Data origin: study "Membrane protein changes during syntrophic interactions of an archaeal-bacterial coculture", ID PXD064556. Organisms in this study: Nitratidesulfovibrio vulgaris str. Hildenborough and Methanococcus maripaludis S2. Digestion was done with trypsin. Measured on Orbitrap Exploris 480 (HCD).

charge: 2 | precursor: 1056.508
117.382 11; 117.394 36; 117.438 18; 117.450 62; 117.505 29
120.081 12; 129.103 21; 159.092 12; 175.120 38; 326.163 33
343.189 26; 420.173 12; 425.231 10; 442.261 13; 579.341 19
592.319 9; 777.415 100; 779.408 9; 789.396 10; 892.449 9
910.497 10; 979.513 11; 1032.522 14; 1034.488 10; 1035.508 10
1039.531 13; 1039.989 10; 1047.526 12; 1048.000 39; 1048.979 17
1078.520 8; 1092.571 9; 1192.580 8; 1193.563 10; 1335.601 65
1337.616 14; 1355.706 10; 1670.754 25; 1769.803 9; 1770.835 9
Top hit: WRVPSYMNWDALGVMMR
Match probability: 0.99
Modified residues: none
Theoretical neutral mass: 2110.9903 Da
Intensity explained: 53%
Cleavages seen: 8 of 16
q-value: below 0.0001
Protein match: Carbon monoxide-induced hydrogenase CooH, putative (DVU_2291, Q729Q8)
Position in protein: 327-343
Measured neutral mass: 2111.001 Da
Explained peaks: 159.092 is W immonium | 175.120 is y1 | 326.163 is b2-NH3 | 343.189 is b2 | 420.173 is y3-NH3 | 425.231 is b3-NH3 | 442.261 is b3 | 777.415 is y7 | 789.396 is b6 | 892.449 is y8 | 1034.488 is b8 | 1048.000 is prec-NH3++ | 1078.520 is y9 | 1192.580 is y10 | 1335.601 is b10 | 1670.754 is y14 | 1769.803 is y15